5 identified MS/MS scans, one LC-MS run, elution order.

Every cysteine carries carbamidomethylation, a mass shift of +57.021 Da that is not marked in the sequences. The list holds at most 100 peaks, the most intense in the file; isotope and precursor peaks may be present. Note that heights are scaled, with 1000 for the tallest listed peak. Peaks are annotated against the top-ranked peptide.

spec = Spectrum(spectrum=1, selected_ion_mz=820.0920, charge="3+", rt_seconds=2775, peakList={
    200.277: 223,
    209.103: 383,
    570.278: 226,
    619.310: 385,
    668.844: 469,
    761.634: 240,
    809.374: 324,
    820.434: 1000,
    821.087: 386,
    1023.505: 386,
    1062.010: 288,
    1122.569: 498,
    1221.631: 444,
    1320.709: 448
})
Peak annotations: 809.374 y(7), 1023.505 y(9), 1122.569 y(10), 1221.631 y(11), 1320.709 y(12), 209.103 b(2), 619.310 b(12)^2, 668.844 b(13)^2
Best hit: HANHGAVEGHKVVVTLTSYPEGR, high
Error: +1.2 ppm | Intensity explained: 59% | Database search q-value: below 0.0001 | Organism: Bacillus atrophaeus

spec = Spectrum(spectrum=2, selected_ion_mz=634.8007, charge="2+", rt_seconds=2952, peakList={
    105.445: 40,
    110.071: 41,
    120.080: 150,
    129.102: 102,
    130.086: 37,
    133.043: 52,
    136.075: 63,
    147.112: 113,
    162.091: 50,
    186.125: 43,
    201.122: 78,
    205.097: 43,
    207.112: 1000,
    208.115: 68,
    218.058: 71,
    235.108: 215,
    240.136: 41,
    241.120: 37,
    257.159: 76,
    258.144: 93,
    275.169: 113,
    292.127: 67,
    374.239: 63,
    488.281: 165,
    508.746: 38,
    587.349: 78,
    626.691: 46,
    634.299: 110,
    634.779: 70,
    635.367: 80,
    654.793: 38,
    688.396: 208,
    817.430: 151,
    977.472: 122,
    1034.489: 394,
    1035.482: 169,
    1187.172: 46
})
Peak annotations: 147.112 y(1), 275.169 y(2), 374.239 y(3), 488.281 y(4), 587.349 y(5), 688.396 y(6), 817.430 y(7), 977.472 y(8), 1034.489 y(9), 235.108 b(2), 292.127 b(3), 129.102 y(1)-H2O, 130.086 y(1)-NH3, 257.159 y(2)-H2O, 258.144 y(2)-NH3, 508.746 y(9)-H2O^2, 207.112 a(2), 201.122 int TV, 205.097 int FG, 218.058 int GC, 120.080 imm(F), 133.043 imm(C(cam)), 208.115 a(2) iso1
Best hit: SFGCETVNVQK, very high
Error: +0.1 ppm | Intensity explained: 80% | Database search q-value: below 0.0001 | Organism: Bacillus atrophaeus

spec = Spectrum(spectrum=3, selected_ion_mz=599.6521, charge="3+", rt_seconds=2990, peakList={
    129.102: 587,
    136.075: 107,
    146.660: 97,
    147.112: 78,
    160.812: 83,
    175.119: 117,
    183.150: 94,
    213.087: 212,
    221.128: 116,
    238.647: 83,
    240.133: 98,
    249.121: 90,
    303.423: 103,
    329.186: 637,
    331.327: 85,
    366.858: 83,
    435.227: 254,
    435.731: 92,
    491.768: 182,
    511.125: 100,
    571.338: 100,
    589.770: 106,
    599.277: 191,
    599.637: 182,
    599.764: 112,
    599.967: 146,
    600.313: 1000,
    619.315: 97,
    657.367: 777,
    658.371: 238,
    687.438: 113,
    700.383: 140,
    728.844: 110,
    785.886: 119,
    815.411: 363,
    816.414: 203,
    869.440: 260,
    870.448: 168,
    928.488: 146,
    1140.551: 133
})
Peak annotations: 147.112 y(1), 657.367 y(5), 329.186 y(5)^2, 869.440 y(7), 435.227 y(7)^2, 491.768 y(8)^2, 728.844 y(12)^2, 571.338 b(5), 700.383 b(6), 815.411 b(7), 928.488 b(8), 1140.551 b(10), 619.315 b(11)^2, 129.102 y(1)-H2O, 213.087 int PD, 435.731 y(7)^2 iso1, 658.371 y(5) iso1, 816.414 b(7) iso1, 870.448 y(7) iso1
Best hit: KVLTEEDLPDPEQRK, very high
Error: +1.6 ppm | Intensity explained: 60% | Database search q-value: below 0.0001 | Organism: Bacillus atrophaeus

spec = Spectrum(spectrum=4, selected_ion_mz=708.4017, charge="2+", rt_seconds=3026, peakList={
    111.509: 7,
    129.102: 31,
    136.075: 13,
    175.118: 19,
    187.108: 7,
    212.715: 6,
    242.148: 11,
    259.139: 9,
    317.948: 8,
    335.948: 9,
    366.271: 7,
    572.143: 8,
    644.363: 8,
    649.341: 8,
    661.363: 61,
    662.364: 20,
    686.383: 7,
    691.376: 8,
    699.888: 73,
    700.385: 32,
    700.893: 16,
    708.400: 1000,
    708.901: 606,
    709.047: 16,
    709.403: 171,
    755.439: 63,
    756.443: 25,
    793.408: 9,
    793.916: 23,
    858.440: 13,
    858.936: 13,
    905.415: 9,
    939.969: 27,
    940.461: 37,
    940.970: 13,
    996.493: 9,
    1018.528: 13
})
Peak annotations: 175.118 y(1), 661.363 y(6), 905.415 y(8), 1018.528 y(9), 644.363 y(11)^2, 755.439 b(6), 259.139 y(2)-NH3, 699.888 prec-NH3^2, 708.400 prec^2, 662.364 y(6) iso1, 700.385 prec-NH3^2 iso1, 700.893 prec-NH3^2 iso2, 708.901 prec^2 iso1, 709.403 prec^2 iso2, 756.443 b(6) iso1
Best hit: KLRIEDALNSTR, high
Error: -0.3 ppm | Intensity explained: 88% | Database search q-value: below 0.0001 | Organism: Bacillus atrophaeus

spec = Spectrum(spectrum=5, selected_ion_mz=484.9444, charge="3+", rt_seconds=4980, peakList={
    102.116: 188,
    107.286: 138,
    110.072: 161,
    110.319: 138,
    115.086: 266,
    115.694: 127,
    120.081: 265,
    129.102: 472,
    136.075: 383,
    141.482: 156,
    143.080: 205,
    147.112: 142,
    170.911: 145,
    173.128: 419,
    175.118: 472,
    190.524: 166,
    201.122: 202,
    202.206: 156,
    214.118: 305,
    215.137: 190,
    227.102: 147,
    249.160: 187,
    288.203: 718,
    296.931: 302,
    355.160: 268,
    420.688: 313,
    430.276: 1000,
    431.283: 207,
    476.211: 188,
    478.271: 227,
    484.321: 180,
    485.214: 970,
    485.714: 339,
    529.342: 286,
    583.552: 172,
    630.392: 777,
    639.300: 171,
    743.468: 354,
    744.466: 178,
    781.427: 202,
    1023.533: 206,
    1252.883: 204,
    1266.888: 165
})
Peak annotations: 175.118 y(1), 430.276 y(4), 529.342 y(5), 630.392 y(6), 743.468 y(7), 214.118 b(2), 639.300 b(6), 1023.533 b(10), 355.160 int PEQ, 431.283 y(4) iso1, 744.466 y(7) iso1
Best hit: VNPEQAAITVGVVR, very high
Error: +1.2 ppm | Intensity explained: 34% | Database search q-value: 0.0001 | Organism: Bacillus atrophaeus

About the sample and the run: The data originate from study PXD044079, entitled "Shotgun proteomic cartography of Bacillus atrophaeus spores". The sample material stems from Bacillus atrophaeus ATCC 9372. Conditions of this sample: strain: ATCC 9372; material: spores; extract: SDS-PAGE single band, trypsin digest. Protease used: trypsin. Acquired on Q Exactive HF.